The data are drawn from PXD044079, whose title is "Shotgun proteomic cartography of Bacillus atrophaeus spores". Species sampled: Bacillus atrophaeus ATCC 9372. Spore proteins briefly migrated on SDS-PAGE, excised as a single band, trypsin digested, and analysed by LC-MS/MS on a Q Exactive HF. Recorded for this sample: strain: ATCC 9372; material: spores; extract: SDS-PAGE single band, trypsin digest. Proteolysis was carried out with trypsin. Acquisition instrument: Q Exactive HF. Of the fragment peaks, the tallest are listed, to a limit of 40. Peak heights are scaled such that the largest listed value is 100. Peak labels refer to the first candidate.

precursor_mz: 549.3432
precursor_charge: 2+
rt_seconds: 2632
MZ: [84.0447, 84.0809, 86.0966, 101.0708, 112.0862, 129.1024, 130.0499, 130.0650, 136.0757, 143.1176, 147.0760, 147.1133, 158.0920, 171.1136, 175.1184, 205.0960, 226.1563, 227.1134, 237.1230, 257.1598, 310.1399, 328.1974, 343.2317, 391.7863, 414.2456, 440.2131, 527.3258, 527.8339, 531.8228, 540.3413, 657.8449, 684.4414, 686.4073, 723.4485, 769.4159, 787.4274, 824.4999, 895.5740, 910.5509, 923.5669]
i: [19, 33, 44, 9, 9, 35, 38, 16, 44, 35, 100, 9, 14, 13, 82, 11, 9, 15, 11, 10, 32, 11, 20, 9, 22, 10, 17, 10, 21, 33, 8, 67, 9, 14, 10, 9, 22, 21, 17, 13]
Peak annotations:
ion	m/z
y1	175.1184
y6	684.4414
b2	171.1136
b4	414.2456
b7	723.4485
b8	824.4999
b9	923.5669
y1-NH3	158.0920
y2-NH3	257.1598
y8-NH3	910.5509
a2	143.1176
a9	895.5740
p-H2O²⁺	540.3413
L/I immonium	86.0966
R-NH3 immonium	112.0862
Best candidate: GLSRPIVTVR
Chance of being right: 0.99
Cleavages seen: 5 of 9 | Source protein: ABC transmembrane type-1 domain-containing protein (BATR1942_03355, A0ABN3Z777) | Residues: 211-220 | Observed mass: 1096.672 Da | Order taken from the database: G1-L2, S3-R4, P5-V7